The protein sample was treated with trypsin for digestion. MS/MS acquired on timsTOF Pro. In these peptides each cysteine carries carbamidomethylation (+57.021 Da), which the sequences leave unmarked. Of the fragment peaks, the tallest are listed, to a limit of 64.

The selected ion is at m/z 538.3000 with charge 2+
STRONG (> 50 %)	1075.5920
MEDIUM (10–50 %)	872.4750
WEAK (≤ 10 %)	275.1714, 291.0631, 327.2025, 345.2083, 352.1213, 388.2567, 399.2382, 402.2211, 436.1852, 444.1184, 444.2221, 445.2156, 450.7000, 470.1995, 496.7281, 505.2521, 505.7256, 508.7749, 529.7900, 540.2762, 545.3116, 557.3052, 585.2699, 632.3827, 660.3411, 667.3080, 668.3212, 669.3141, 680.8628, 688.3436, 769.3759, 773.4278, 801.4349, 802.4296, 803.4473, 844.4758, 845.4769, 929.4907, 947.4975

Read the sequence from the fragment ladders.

A precursor at m/z 538.3000 with charge 2+ means a neutral mass of 1074.585 Da.

y series, C-terminal residue first, counted from water plus a proton (19.018):
y? 275.1714: +256.1536 = possibly K + Q (order not shown)
y? 388.2567: +113.0853 = L/I
y? 632.3827: +244.1260 = possibly F + P, or L/I + M (order not shown)
The gap from the last y ion to the whole peptide (MH+) is 443.21, which corresponds to a gap of unknown composition

Starting from a proton (1.007), the b series reads from the N-terminus:
b? 444.2221: +443.2148 = a gap of unknown composition
b? 557.3052: +113.0831 = L/I
b? 688.3436: +131.0384 = M
b? 801.4349: +113.0913 = L/I
b? 872.4750: +71.0401 = A
b? 929.4907: +57.0157 = G
Step from the last b ion to MH+ less water: 128.09 = K

Together the steps give [443.2148 Da]LMLAGK, with each open stretch written as its mass. Any L could be I.

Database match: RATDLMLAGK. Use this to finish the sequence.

443.2148 Da is RATD, whose residues add up to 443.213.
Peptide mass: 1074.586 Da (calculated).

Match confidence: confident
Marked peaks: {"y(3)": 275.1714, "y(4)": 388.2567, "b(4)": 444.2221, "precursor-17^2": 529.7900, "b(5)-17": 540.2762, "b(5)": 557.3052, "y(6)": 632.3827, "b(6)": 688.3436, "b(7)": 801.4349, "a(8)": 844.4758, "b(8)": 872.4750, "b(9)": 929.4907, "precursor": 1075.5920}